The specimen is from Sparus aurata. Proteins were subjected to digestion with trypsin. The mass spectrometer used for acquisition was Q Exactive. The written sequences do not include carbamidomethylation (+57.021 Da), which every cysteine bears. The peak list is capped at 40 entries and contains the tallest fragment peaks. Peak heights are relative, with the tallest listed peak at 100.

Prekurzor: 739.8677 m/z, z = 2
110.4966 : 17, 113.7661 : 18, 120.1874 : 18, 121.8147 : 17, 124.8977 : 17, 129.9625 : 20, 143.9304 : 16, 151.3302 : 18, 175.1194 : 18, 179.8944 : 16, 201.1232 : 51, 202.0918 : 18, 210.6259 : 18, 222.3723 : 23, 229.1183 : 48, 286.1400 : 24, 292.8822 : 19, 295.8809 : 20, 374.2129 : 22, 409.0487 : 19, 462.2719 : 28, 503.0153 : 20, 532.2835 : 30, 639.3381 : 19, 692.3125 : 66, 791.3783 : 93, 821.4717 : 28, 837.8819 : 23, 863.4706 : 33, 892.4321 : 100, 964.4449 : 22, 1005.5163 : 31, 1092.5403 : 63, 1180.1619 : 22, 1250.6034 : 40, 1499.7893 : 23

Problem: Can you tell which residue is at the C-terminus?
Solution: R, arginine.

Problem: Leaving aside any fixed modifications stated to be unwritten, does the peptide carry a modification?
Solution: Nope.

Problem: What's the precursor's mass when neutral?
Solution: That works out to 1477.721 Da: (m/z − 1.00728) × 2.

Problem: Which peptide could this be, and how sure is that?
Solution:
* VEGTSLTVCGTGAAR	99%

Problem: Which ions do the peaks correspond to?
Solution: 175.1194 [y1] | 201.1232 [a2] | 229.1183 [b2] | 286.1400 [b3] | 374.2129 [y4] | 532.2835 [y6] | 692.3125 [y7] | 791.3783 [y8] | 892.4321 [y9] | 1005.5163 [y10] | 1092.5403 [y11] | 1250.6034 [y13]

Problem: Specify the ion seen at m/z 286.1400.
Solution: The peak at m/z 286.1400 is the ion b3, which here means the first 3 residues (VEG), charge 1+.

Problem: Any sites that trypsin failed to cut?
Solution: None present.

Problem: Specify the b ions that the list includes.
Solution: b2 and b3.